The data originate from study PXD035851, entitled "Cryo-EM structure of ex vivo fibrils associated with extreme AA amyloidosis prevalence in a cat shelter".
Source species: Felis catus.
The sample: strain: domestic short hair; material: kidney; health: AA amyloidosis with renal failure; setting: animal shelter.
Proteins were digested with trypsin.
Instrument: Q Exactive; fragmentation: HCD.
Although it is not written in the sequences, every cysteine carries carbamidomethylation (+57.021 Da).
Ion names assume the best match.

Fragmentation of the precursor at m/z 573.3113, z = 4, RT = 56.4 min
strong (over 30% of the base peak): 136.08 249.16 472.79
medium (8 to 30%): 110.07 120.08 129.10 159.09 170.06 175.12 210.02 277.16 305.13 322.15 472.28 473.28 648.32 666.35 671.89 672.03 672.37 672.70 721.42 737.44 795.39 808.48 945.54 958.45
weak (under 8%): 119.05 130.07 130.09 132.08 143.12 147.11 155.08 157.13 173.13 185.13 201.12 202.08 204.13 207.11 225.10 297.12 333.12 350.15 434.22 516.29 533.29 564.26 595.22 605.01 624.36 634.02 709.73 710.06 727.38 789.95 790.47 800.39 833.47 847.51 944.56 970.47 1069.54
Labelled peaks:
m/z 175.12: y1 +R
m/z 624.36: y5
m/z 737.44: y6 +I
m/z 808.48: y7 +A
m/z 945.54: y8 +H
m/z 671.89: y13(2+)
m/z 721.42: y14(2+) +V
m/z 789.95: y15(2+) +H
m/z 833.47: y16(2+) +S
m/z 605.01: y17(3+) +F
m/z 634.02: y18(3+) +S
m/z 672.03: y19(3+) +N
m/z 709.73: y20(3+) +L
m/z 277.16: b2 +YL
m/z 249.16: a2
m/z 157.13: internal AI-CO
m/z 185.13: internal AI
m/z 202.08: internal NS
m/z 225.10: internal SH
m/z 110.07: imm. H
m/z 120.08: imm. F
m/z 136.08: imm. Y
Candidates:
1. YLNSFSHVGAGIVHAINHVVR (prob. 99%)
Mods: none
Chemical formula: C104H160N32O27
Theoretical neutral mass: 2289.2131 Da
Mass error: +1.3 ppm
Observed mass: 2289.216 Da
Order taken from the database: G9-V13, N17-V20